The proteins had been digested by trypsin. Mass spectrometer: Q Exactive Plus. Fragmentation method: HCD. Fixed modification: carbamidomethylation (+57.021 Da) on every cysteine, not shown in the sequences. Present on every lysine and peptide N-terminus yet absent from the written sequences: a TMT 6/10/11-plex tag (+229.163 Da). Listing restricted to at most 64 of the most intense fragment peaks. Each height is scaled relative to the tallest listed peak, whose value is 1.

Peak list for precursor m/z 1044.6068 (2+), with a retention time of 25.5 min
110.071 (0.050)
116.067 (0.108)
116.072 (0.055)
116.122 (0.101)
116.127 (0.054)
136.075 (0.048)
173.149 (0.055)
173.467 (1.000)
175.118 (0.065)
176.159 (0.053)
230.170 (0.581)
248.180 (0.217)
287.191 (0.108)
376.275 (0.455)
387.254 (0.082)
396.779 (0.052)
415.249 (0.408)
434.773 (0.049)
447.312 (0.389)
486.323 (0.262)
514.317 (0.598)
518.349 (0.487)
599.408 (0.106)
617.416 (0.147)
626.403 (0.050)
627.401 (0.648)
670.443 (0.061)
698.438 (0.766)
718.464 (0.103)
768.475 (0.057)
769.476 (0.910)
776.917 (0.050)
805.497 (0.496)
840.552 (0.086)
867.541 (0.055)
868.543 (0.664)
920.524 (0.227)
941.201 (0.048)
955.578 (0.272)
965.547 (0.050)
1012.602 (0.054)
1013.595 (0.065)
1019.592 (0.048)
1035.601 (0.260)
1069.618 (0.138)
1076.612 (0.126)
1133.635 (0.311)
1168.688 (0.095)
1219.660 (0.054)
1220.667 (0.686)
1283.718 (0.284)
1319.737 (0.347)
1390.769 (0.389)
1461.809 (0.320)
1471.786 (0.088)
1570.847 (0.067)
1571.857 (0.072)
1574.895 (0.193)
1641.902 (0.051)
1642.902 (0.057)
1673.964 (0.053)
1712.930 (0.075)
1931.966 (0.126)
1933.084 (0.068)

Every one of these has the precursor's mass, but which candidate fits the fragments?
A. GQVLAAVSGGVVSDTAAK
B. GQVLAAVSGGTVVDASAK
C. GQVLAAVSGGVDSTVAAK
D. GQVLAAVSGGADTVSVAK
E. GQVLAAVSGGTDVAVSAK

The answer is C. In terms of matched b and y ions, the counts are 27 for A, 23 for B, 32 for C, 23 for D and 23 for E.

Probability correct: 99%
Marked peaks: 376.275 y1, 447.312 y2, 518.349 y3, 617.416 y4, 718.464 y5, 805.497 y6, 920.524 y7, 1019.592 y8, 1076.612 y9, 1133.635 y10, 1220.667 y11, 1319.737 y12, 1390.769 y13, 1461.809 y14, 1574.895 y15, 1673.964 y16, 287.191 b1, 415.249 b2, 514.317 b3, 627.401 b4, 698.438 b5, 769.476 b6, 868.543 b7, 955.578 b8, 1012.602 b9, 1069.618 b10, 1168.688 b11, 1283.718 b12, 1471.786 b14, 1570.847 b15, 1641.902 b16, 1712.930 b17, 599.408 y4-18, 387.254 a2, 486.323 a3, 670.443 a5, 840.552 a7, 1035.601 p-18^2, 230.170 intact tag, 1571.857 b15 M+1, 1642.902 b16 M+1